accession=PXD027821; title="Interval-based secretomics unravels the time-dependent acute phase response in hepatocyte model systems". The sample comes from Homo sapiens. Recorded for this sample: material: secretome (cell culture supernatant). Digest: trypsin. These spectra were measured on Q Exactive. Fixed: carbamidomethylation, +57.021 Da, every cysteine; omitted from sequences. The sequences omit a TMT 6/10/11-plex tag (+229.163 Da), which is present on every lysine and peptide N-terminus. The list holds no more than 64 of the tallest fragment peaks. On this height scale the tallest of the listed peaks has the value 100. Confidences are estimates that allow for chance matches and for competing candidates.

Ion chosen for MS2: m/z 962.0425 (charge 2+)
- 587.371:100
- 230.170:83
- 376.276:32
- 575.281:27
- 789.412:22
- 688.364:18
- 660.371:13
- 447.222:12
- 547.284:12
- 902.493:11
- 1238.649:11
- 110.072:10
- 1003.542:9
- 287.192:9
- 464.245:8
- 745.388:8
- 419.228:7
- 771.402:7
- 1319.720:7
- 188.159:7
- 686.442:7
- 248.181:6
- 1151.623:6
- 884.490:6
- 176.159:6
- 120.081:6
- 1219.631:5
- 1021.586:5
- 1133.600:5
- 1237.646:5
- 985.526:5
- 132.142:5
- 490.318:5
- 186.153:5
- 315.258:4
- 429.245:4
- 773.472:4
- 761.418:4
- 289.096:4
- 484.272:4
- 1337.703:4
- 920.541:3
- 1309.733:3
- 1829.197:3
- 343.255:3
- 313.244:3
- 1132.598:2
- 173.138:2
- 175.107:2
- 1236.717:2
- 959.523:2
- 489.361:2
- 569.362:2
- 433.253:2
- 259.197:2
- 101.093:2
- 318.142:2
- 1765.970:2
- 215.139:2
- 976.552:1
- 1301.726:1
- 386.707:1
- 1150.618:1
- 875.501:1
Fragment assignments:
587.371: y3
230.170: intact tag
376.276: y1
575.281: b3
789.412: b5
688.364: b4
660.371: a4
447.222: b2
547.284: a3
902.493: b6
1003.542: b7
287.192: b1
419.228: a2
771.402: b5-H2O
686.442: y4
884.490: b6-H2O
120.081: immonium F
1219.631: b9-H2O
1021.586: y7
1237.646: b9
985.526: b7-H2O
490.318: y2
773.472: y5
761.418: a5
289.096: int CQ
920.541: y6
1132.598: b8-H2O
569.362: y3-H2O
259.197: a1
215.139: int LT
1150.618: b8
Peptide call: GCQLTITFSVPNK
Posterior probability: 0.99
Modifications: only the fixed ones
Theoretical neutral mass: 1922.0701 Da
Observed mass: 1922.070 Da
Order taken from the database: none